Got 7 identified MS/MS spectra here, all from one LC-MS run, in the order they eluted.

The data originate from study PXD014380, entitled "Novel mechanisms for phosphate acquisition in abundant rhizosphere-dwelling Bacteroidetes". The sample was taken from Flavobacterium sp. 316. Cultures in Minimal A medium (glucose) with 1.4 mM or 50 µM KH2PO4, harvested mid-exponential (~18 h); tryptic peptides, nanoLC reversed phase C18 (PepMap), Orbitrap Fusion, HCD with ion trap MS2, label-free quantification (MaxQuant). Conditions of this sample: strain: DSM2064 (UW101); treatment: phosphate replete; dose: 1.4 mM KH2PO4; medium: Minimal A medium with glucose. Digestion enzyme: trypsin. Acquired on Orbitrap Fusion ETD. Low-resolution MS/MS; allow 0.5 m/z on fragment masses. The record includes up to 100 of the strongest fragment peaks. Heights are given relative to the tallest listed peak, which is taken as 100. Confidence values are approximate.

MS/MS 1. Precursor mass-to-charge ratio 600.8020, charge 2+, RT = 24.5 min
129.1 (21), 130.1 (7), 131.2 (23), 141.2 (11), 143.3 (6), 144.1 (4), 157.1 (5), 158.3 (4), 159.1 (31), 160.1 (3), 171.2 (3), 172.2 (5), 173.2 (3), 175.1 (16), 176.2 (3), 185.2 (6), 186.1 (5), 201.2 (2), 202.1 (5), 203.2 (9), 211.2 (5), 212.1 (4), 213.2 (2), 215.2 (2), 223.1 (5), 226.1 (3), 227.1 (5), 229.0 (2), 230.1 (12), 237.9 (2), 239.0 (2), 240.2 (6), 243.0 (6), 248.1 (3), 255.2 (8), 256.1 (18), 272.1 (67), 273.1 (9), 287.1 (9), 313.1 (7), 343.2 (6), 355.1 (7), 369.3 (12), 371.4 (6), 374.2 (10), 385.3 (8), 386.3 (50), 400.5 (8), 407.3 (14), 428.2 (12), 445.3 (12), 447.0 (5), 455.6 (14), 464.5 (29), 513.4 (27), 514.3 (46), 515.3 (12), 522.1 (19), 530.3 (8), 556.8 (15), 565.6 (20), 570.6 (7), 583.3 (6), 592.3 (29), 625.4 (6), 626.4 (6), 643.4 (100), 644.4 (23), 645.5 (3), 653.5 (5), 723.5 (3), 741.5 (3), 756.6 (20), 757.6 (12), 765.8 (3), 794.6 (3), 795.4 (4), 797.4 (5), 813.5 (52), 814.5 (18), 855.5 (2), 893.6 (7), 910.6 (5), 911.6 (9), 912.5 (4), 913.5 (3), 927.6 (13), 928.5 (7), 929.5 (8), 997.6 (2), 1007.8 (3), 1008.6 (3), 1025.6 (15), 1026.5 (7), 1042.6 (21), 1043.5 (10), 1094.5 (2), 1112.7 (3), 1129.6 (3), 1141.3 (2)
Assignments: 175.1 (y1) | 272.1 (y2) | 386.3 (y3) | 514.3 (y4) | 643.4 (y5) | 756.6 (y6) | 813.5 (y7) | 407.3 (y7++) | 927.6 (y8) | 464.5 (y8++) | 1042.6 (y9) | 522.1 (y9++) | 1129.6 (y10) | 565.6 (y10++) | 159.1 (b2) | 445.3 (b5) | 929.5 (b9) | 255.2 (y2-NH3) | 369.3 (y3-NH3) | 625.4 (y5-H2O) | 795.4 (y7-H2O) | 1025.6 (y9-NH3) | 141.2 (b2-H2O) | 256.1 (b3-H2O) | 428.2 (b5-NH3) | 797.4 (b8-H2O) | 1008.6 (b10-H2O) | 131.2 (a2) | 530.3 (a6) | 515.3 (y4 iso1) | 644.4 (y5 iso1) | 757.6 (y6 iso1) | 814.5 (y7 iso1) | 928.5 (y8 iso1) | 1043.5 (y9 iso1)
Rank 1: ASDNGIEKNPR (0.99)
PTMs: none
Precursor error: -0.0 ppm
Stretches of unproven order: none

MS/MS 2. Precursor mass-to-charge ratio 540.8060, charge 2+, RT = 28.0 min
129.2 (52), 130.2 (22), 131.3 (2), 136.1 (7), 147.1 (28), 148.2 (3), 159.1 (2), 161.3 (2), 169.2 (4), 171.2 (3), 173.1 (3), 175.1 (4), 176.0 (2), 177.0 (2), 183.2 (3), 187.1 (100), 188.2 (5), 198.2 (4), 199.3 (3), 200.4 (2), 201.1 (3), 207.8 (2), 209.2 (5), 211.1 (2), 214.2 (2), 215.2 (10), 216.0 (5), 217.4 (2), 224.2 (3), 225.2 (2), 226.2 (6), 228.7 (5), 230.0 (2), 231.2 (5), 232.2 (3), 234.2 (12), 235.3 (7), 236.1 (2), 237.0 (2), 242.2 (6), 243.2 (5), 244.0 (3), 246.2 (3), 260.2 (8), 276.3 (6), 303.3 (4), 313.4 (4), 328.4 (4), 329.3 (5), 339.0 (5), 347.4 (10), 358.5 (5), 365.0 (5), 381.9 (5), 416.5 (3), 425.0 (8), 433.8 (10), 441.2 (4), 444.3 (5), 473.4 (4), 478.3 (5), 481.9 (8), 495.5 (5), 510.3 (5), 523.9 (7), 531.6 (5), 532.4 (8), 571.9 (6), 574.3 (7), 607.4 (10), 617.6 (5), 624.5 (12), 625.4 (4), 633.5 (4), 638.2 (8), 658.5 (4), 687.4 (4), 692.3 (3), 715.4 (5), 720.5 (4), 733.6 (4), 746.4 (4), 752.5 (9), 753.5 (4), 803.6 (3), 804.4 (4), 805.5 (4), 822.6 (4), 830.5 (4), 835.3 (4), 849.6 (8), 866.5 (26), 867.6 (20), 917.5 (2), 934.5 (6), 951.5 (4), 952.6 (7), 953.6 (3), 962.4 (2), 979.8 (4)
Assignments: 147.1 (y1) | 260.2 (y2) | 510.3 (y4) | 624.5 (y5) | 752.5 (y6) | 866.5 (y7) | 433.8 (y7++) | 215.2 (b2) | 329.3 (b3) | 934.5 (b8) | 129.2 (y1-H2O) | 607.4 (y5-NH3) | 849.6 (y7-NH3) | 804.4 (b7-NH3) | 917.5 (b8-NH3) | 187.1 (a2) | 136.1 (imm Y) | 625.4 (y5 iso1) | 753.5 (y6 iso1)
Rank 1: TLNKNSYIK (0.99)
PTMs: none
Precursor error: -0.1 ppm
Stretches of unproven order: T1-L2, S6-Y7

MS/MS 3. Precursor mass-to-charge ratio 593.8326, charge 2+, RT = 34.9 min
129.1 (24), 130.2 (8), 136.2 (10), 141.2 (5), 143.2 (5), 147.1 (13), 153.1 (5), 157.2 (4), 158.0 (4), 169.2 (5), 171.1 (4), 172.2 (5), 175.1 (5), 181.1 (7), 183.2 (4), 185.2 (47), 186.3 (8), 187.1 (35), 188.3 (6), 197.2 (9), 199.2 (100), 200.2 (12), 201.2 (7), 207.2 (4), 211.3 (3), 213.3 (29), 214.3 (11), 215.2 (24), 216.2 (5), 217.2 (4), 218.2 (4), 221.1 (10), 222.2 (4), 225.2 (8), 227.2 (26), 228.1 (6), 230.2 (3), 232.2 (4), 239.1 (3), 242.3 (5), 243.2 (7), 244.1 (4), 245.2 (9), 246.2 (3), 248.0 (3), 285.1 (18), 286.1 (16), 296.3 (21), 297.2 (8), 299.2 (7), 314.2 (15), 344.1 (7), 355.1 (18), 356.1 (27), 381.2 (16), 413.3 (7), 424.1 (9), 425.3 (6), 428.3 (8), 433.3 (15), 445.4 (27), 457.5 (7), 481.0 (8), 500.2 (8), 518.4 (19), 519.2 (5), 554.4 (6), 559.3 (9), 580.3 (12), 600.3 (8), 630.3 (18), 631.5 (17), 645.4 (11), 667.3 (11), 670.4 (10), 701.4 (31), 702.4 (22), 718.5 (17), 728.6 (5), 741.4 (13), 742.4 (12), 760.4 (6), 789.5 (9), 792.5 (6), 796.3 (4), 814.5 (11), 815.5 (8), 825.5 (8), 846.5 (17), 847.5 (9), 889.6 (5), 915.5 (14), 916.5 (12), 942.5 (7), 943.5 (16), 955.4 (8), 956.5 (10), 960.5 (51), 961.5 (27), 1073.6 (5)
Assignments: 147.1 (y1) | 518.4 (y4) | 631.5 (y5) | 718.5 (y6) | 789.5 (y7) | 846.5 (y8) | 960.5 (y9) | 481.0 (y9++) | 1073.6 (y10) | 227.2 (b2) | 129.1 (y1-H2O) | 701.4 (y6-NH3) | 942.5 (y9-H2O) | 199.2 (a2) | 381.2 (y3 or b4-NH3) | 519.2 (y4 iso1) | 847.5 (y8 iso1) | 961.5 (y9 iso1)
Rank 1: LINGASLHSFK (0.99)
PTMs: none
Precursor error: +0.0 ppm
Stretches of unproven order: H8-F10

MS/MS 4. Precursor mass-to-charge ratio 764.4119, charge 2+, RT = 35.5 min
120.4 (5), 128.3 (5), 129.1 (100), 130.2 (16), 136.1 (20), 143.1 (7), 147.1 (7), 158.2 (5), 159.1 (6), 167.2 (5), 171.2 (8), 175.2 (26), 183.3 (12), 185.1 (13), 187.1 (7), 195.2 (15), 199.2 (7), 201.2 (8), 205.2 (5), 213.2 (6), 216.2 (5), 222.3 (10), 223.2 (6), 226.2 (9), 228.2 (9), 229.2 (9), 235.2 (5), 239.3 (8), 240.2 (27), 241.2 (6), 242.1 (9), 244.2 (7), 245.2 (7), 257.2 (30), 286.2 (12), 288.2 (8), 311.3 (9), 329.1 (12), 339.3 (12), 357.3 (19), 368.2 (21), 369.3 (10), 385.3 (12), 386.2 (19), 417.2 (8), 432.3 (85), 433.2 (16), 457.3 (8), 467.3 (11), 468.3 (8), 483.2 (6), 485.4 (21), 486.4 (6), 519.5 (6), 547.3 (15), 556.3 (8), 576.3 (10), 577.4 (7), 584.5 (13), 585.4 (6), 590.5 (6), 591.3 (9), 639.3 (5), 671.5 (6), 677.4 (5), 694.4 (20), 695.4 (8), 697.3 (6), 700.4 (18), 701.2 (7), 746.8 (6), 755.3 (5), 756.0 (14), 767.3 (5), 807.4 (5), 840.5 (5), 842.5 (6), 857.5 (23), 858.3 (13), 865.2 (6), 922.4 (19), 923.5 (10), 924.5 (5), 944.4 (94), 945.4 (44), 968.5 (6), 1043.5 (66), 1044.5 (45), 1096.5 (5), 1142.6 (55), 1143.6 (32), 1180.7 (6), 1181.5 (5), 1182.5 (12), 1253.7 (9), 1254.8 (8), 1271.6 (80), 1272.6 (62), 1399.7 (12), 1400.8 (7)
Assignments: 175.2 (y1) | 288.2 (y2) | 432.3 (y4) | 547.3 (y5) | 694.4 (y6) | 857.5 (y7) | 944.4 (y8) | 1043.5 (y9) | 1142.6 (y10) | 1271.6 (y11) | 1399.7 (y12) | 700.4 (y12++) | 257.2 (b2) | 386.2 (b3) | 485.4 (b4) | 584.5 (b5) | 671.5 (b6) | 1096.5 (b9) | 158.2 (y1-NH3) | 357.3 (y3-H2O) | 840.5 (y7-NH3) | 1253.7 (y11-H2O) | 239.3 (b2-H2O) | 240.2 (b2-NH3) | 368.2 (b3-H2O) | 467.3 (b4-H2O) | 229.2 (a2) | 457.3 (a4) | 556.3 (a5) | 136.1 (imm Y) | 433.2 (y4 iso1) | 486.4 (b4 iso1) | 585.4 (b5 iso1) | 695.4 (y6 iso1) | 858.3 (y7 iso1) | 945.4 (y8 iso1) | 1044.5 (y9 iso1) | 1143.6 (y10 iso1) | 1254.8 (y11-H2O iso1) | 1272.6 (y11 iso1) | 1400.8 (y12 iso1)
Rank 1: KKEVVSYFDGSLR (0.99)
PTMs: none
Precursor error: -0.0 ppm
Stretches of unproven order: G10-S11

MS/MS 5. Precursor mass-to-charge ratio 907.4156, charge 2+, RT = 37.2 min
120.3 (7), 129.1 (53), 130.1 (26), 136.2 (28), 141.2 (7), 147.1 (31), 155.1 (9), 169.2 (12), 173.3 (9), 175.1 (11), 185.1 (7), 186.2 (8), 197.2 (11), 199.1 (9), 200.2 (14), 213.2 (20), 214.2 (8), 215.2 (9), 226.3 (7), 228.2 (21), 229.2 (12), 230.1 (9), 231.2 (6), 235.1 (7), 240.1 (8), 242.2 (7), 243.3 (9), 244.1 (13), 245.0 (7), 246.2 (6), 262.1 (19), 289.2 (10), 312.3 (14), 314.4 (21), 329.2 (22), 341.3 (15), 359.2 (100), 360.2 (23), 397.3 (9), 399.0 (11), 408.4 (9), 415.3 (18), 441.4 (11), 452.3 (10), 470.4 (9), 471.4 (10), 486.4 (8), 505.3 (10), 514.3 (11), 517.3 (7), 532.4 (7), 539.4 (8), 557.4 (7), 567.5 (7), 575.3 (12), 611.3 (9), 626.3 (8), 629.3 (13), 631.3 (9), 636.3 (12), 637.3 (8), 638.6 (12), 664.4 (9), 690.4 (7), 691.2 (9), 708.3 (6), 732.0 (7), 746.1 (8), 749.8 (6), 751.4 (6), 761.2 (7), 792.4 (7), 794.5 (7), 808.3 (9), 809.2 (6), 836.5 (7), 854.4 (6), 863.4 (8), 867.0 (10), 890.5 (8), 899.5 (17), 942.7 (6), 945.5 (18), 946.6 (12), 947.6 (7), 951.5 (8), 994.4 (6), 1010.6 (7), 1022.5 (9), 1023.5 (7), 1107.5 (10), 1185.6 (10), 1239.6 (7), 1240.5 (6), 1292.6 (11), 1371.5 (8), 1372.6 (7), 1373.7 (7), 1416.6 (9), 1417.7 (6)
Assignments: 147.1 (y1) | 575.3 (y5) | 690.4 (y6) | 951.5 (y8) | 1022.5 (y9) | 1185.6 (y10) | 1371.5 (y12) | 186.2 (b2) | 243.3 (b3) | 514.3 (b6) | 629.3 (b7) | 792.4 (b8) | 863.4 (b9) | 1010.6 (b10) | 1239.6 (b12) | 129.1 (y1-H2O) | 557.4 (y5-H2O) | 169.2 (b2-NH3) | 226.3 (b3-NH3) | 611.3 (b7-H2O) | 1107.5 (b11-NH3) | 215.2 (a3) | 415.3 (a5) | 486.4 (a6) | 120.3 (imm F) | 136.2 (imm Y) | 1023.5 (y9 iso1) | 1240.5 (b12 iso1) | 1372.6 (y12 iso1)
Rank 1: KGGSIADYAFNDSDPEK (0.98)
PTMs: none
Precursor error: +0.0 ppm
Stretches of unproven order: K1-G2, S4-I5, S13-E16

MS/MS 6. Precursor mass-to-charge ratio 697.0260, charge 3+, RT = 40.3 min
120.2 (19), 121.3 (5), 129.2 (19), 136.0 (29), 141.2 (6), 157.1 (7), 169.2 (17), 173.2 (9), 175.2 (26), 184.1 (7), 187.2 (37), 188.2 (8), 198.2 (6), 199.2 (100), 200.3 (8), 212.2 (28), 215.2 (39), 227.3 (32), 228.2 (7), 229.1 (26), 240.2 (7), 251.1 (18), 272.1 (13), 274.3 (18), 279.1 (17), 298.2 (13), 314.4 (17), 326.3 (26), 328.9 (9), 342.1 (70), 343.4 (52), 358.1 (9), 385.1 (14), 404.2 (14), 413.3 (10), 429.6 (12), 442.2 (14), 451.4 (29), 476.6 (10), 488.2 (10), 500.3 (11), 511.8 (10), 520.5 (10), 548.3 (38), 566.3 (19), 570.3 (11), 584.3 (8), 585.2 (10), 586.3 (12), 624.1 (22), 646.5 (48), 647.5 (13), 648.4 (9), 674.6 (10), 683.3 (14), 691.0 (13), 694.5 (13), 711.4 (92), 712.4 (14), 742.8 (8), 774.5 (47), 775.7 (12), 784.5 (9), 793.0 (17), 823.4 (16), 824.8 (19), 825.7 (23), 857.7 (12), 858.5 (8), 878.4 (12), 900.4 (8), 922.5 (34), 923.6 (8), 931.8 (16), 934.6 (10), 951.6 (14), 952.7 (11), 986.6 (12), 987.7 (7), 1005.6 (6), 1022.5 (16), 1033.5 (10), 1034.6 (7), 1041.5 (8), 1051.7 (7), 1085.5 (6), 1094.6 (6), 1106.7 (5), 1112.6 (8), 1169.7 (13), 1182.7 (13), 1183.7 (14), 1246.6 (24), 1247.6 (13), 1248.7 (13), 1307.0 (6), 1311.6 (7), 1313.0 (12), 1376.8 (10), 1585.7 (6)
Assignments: 175.2 (y1) | 343.4 (y3) | 442.2 (y4) | 1246.6 (y11) | 624.1 (y11++) | 774.5 (y14++) | 227.3 (b2) | 342.1 (b3) | 520.5 (b10++) | 585.2 (b11++) | 742.8 (b14++) | 922.5 (b17++) | 157.1 (y1-H2O) | 229.1 (y2-NH3) | 326.3 (y3-NH3) | 199.2 (a2) | 824.8 (b15++ or y15++) | 136.0 (imm Y) | 1247.6 (y11 iso1)
Rank 1: IIDVTGDEPVEMKGYVPAR (0.99)
PTMs: none
Precursor error: +0.0 ppm
Stretches of unproven order: V4-T5, G6-E8, P9-V10, M12-G14

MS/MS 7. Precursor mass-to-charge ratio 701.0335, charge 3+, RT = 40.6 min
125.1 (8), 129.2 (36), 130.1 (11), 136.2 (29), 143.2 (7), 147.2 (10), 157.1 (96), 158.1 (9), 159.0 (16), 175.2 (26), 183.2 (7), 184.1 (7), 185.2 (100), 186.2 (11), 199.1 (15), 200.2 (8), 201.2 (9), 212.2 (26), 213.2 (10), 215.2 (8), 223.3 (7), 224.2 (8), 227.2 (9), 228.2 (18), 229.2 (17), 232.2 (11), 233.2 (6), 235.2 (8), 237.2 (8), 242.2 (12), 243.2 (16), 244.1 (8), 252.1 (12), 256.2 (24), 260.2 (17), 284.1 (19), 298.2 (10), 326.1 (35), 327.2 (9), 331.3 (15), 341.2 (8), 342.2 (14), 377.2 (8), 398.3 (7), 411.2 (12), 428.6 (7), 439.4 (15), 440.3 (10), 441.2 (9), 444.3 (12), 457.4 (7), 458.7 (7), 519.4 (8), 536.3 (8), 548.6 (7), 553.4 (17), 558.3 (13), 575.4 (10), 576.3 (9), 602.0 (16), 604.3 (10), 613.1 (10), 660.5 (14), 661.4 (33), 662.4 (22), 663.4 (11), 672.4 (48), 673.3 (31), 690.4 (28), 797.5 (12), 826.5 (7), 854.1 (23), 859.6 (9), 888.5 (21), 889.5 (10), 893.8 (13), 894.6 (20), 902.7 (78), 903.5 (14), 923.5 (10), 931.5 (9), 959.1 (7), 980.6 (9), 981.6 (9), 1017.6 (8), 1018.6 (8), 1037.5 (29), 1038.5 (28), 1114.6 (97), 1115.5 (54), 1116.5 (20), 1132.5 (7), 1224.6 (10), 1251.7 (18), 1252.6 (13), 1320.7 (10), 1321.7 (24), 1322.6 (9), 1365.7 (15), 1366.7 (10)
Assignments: 175.2 (y1) | 232.2 (y2) | 331.3 (y3) | 444.3 (y4) | 575.4 (y5) | 672.4 (y6) | 888.5 (y8) | 1017.6 (y9) | 1114.6 (y10) | 1251.7 (y11) | 1365.7 (y12) | 854.1 (y15++) | 902.7 (y16++) | 959.1 (y17++) | 185.2 (b2) | 298.2 (b3) | 157.1 (a2 or y1-H2O) | 889.5 (y8 iso1) | 1115.5 (y10 iso1) | 1252.6 (y11 iso1) | 1366.7 (y12 iso1)
Rank 1: AIIPNNINHPESEPMIVGR (0.99)
PTMs: none
Precursor error: +0.0 ppm
Stretches of unproven order: A1-I2, N5-I7, S12-E13